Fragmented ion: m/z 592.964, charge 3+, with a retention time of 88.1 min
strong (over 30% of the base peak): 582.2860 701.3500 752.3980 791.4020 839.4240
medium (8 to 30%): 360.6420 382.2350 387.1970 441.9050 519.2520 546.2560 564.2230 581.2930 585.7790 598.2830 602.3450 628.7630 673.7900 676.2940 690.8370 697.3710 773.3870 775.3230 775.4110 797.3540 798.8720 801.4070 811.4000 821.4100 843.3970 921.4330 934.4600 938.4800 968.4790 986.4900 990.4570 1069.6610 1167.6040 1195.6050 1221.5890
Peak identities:
m/z 582.2860: y_6
m/z 752.3980: y_8
m/z 839.4240: y_9
m/z 986.4900: y_10
m/z 791.4020: b_7
m/z 1195.6050: b_11
m/z 821.4100: y_9-H2O
m/z 968.4790: y_10-H2O
m/z 773.3870: b_7-H2O
m/z 387.1970: b_7-H2O^2
m/z 1167.6040: a_11
Proposed sequence: VKNSQSFFSGLFGGSSK 90%
Molecular formula: C80H121N21O25
Explained intensity: 45%
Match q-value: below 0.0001
Protein's organism: Homo sapiens
Order not shown by the fragments: V1-F7, G10-L11, F12-K17

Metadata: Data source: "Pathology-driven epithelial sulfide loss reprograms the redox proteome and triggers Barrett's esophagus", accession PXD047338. Sampled organism(s): Homo sapiens. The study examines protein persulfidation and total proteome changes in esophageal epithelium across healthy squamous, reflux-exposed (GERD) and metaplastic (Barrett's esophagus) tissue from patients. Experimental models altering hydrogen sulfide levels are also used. Conditions of this sample: material: esophageal biopsy. Enzyme used for proteolysis: trypsin. Instrument used: timsTOF Pro 2.